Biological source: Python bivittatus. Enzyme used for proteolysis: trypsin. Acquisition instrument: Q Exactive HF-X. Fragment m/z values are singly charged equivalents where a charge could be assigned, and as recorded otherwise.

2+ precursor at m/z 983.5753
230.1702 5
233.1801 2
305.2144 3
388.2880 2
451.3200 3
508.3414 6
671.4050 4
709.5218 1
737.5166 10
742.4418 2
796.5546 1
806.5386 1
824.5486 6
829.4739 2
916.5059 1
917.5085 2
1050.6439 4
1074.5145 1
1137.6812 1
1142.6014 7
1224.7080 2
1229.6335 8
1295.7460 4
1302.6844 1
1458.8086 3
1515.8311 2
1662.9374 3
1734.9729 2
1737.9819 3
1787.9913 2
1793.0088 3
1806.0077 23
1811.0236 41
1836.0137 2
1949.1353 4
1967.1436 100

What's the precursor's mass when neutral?
1965.136 Da, where the mass equals 2 times (m/z − 1.00728).

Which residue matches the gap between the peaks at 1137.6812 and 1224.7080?
With a residue mass of 87.0320, serine (S) matches the gap of 87.0268.

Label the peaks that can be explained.
b1 (737.5166); y9 (1229.6335); y8 (1142.6014); y2 (508.3414); b2 (824.5486); b4 (1050.6439); y3 (671.4050); b7 (1295.7460); b8 (1458.8086); y1 (451.3200); cleaved tag (305.2144); b9 (1515.8311); y4 (742.4418); b6 (1224.7080); y5 (829.4739); b2-H2O (806.5386); y6 (916.5059); a1 (709.5218); a2 (796.5546); b5 (1137.6812)

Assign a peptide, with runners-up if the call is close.
(tmtpro)-K(tmtpro)SPESSAYGK(tmtpro)
Conf.: 0.99

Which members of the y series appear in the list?
y1, y2, y3, y4, y5, y6, y8 and y9.

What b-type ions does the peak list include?
b1, b2, b4, b5, b6, b7, b8 and b9.

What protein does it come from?
Pleckstrin homology domain-containing family A member 7 isoform X1 (PLEKHA7, A0A9F5N3U3), residues 91 to 100.